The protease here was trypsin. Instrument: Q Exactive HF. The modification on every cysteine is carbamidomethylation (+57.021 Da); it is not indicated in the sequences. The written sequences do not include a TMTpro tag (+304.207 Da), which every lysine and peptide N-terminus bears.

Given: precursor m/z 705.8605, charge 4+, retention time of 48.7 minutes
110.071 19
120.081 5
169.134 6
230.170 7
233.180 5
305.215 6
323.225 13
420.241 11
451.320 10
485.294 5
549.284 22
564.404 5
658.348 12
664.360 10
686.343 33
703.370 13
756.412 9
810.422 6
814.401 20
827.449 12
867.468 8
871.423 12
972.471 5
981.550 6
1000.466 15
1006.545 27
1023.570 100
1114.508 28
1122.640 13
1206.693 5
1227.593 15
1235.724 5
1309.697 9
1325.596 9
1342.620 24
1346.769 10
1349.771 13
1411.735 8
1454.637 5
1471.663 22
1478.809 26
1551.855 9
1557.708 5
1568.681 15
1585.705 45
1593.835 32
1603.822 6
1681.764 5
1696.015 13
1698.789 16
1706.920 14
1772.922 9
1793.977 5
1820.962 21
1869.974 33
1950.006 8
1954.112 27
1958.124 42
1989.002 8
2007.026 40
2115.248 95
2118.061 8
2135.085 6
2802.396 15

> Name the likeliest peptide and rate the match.
EDHQGENLDENLVPVAAAEGRPR
Confidence: strong
Runners-up: none found

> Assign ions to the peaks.
m/z 110.071: imm H
m/z 305.215: intact tag
m/z 485.294: y4
m/z 549.284: b2
m/z 658.348: a3
m/z 686.343: b3
m/z 756.412: y7
m/z 810.422: y8-NH3
m/z 814.401: b4
m/z 827.449: y8
m/z 871.423: b5
m/z 972.471: a6
m/z 1000.466: b6
m/z 1006.545: y10-NH3
m/z 1023.570: y10
m/z 1114.508: b7
m/z 1122.640: y11
m/z 1227.593: b8
m/z 1235.724: y12
m/z 1325.596: b9-NH3
m/z 1342.620: b9
m/z 1349.771: y13
m/z 1454.637: b10-NH3
m/z 1471.663: b10
m/z 1478.809: y14
m/z 1557.708: a11
m/z 1568.681: b11-NH3
m/z 1585.705: b11
m/z 1593.835: y15
m/z 1681.764: b12-NH3
m/z 1698.789: b12
m/z 1706.920: y16
m/z 1820.962: y17
m/z 1950.006: y18
m/z 1989.002: y19-H2O
m/z 2007.026: y19
m/z 2118.061: b17-H2O
m/z 2135.085: y20

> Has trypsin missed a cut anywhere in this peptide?
The peptide contains none.

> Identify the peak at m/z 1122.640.
At m/z 1122.640: y11, corresponding to the last 11 residues (VPVAAAEGRPR), charge 1+.

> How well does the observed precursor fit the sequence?
The calculated m/z equals 705.8603; accordingly, the error equals +0.2 ppm.